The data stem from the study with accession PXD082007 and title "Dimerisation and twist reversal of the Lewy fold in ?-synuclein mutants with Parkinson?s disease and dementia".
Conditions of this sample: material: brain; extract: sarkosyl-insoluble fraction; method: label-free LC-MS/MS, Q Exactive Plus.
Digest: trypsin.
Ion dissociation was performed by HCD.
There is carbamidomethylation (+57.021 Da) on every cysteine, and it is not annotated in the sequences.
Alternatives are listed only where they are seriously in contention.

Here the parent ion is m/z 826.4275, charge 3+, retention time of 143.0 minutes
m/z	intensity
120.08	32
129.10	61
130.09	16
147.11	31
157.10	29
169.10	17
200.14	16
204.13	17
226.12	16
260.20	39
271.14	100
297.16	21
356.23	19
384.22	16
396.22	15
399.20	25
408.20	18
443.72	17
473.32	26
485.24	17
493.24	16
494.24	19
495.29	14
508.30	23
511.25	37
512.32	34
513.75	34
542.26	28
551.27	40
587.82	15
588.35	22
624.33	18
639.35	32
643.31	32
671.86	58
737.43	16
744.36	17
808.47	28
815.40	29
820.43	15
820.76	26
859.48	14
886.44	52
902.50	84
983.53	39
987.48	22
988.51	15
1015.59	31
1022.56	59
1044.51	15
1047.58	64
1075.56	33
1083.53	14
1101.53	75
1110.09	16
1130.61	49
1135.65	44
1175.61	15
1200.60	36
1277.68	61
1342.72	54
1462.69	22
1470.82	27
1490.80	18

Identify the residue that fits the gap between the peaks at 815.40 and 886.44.
The observed gap, 71.04, agrees with the residue mass of alanine (A), 71.04.

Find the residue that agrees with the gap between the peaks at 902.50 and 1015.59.
The gap comes to 113.09. The residue that fits is leucine or isoleucine (L/I), residue mass 113.08.

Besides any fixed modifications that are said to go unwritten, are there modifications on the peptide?
No, there is none to report.

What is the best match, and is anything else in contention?
RGTGGVDTAATGGVFDISNLDRLGK
Certainty: 0.99

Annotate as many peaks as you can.
147.11 [y1]; 204.13 [y2]; 473.32 [y4]; 588.35 [y5]; 902.50 [y8]; 1015.59 [y9]; 508.30 [y9^2]; 1130.61 [y10]; 1277.68 [y11]; 639.35 [y11^2]; 1490.80 [y14]; 643.31 [b7]; 744.36 [b8]; 815.40 [b9]; 408.20 [b9^2]; 886.44 [b10]; 443.72 [b10^2]; 987.48 [b11]; 494.24 [b11^2]; 1044.51 [b12]; 1101.53 [b13]; 551.27 [b13^2]; 1200.60 [b14]; 1462.69 [b16]; 129.10 [y1-H2O]; 130.09 [y1-NH3]; 399.20 [b9-H2O^2]; 485.24 [b11-H2O^2]; 513.75 [b12-H2O^2]; 542.26 [b13-H2O^2]; 820.43 [prec-H2O^3]; 157.10 [GV internal]; 120.08 [F immonium]; 820.76 [prec-H2O^3 iso1]

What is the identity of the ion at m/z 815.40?
Ion: b9. m/z: 815.40. Corresponds to the first 9 residues (RGTGGVDTA), charge 1+.